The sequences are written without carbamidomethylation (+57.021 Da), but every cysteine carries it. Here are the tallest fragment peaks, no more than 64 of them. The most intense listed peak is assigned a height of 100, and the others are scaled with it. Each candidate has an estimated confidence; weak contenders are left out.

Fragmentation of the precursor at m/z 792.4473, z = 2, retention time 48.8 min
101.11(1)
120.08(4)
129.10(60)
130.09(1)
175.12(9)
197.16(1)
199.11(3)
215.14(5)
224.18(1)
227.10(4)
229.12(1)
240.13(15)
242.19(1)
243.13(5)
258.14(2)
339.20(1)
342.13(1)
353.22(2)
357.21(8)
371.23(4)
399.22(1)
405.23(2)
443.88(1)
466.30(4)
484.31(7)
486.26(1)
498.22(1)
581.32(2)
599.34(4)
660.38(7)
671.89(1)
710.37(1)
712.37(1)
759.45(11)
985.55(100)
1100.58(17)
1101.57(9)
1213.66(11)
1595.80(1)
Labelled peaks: 101.11 (immonium K), 175.12 (y1), 199.11 (internal-PE-CO), 215.14 (a2), 227.10 (internal-PE), 229.12 (internal-ID), 240.13 (internal-EK-H2O), 242.19 (internal-KI), 243.13 (b2), 258.14 (internal-EK), 342.13 (internal-DPE), 353.22 (b3-H2O), 357.21 (internal-KID), 371.23 (b3), 405.23 (y3), 466.30 (b4-H2O), 484.31 (b4), 486.26 (internal-EKID), 581.32 (b5-H2O), 599.34 (b5), 660.38 (y6), 759.45 (y7), 985.55 (y9), 1100.58 (y10), 1213.66 (y11)
Candidate sequences:
1) IEKIDPEVGVVMVR - 0.99
Modified residues: none | Chemical formula: C70H122N18O21S | Theoretical neutral mass: 1582.8753 Da | Error: +3.0 ppm | Bond coverage: 8 of 13 | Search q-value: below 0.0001 | Stretches of unproven order: I1-E2, P6-E7, G9-V11, M12-V13

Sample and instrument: Sample details: material: cell pellet. Digestion of the proteins employed trypsin. Tandem mass spectra were obtained on Q Exactive.